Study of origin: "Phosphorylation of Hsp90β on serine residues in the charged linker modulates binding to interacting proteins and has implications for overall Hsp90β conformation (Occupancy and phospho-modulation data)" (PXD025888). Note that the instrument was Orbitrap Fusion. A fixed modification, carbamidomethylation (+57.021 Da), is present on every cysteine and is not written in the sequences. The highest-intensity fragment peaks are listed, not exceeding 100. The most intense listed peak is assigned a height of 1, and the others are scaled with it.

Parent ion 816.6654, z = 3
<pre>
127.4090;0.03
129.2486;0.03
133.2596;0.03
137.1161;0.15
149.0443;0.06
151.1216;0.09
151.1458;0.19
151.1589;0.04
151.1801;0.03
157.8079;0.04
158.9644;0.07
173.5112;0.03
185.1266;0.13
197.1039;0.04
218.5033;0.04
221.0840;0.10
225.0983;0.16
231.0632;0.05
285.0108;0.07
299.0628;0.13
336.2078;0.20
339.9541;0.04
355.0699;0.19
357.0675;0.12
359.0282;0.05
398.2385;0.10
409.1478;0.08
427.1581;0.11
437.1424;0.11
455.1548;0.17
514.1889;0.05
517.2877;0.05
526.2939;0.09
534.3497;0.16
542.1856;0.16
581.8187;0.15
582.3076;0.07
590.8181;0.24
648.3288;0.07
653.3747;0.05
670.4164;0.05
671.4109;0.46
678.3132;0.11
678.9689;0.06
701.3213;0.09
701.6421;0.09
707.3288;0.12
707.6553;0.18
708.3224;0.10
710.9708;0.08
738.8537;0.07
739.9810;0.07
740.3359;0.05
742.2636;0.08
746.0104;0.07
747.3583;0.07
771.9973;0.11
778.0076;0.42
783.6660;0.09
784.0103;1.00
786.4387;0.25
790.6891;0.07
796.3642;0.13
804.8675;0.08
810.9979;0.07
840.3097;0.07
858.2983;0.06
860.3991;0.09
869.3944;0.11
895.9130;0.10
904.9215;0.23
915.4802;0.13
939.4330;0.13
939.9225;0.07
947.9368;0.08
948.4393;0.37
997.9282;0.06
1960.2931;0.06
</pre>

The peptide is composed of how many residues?
Number of residues: 20.

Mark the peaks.
784.0103: precursor-H3PO4+++; 671.4109: y5; 948.4393: y16-H3PO4++; 786.4387: y6; 590.8181: y9++; 904.9215: y15-H3PO4++; 336.2078: y5++; 455.1548: b4; 542.1856: b5; 225.0983: internal-SH; 534.3497: y4; 581.8187: y9-H2O++; 915.4802: y7; 796.3642: y12++; 185.1266: y1; 427.1581: a4; 869.3944: y14-H3PO4++; 437.1424: b4-H2O; 398.2385: y3; 526.2939: y8++; 742.2636: b7; 710.9708: y17+++; 804.8675: y13-H3PO4++; 810.9979: precursor-NH3+++; 739.9810: y18+++; 840.3097: b15-H3PO4++; 747.3583: y12-H3PO4++; 582.3076: y9-NH3++; 648.3288: y10++; 514.1889: a5; 517.2877: y8-H2O++; 231.0632: b2; 197.1039: internal-SH-CO

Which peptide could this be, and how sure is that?
DDSHSAEDS[+79.9663]EDEK[+8.0142]EDHK[+8.0142]NVR[+10.0083]
Confidence in the match: 0.99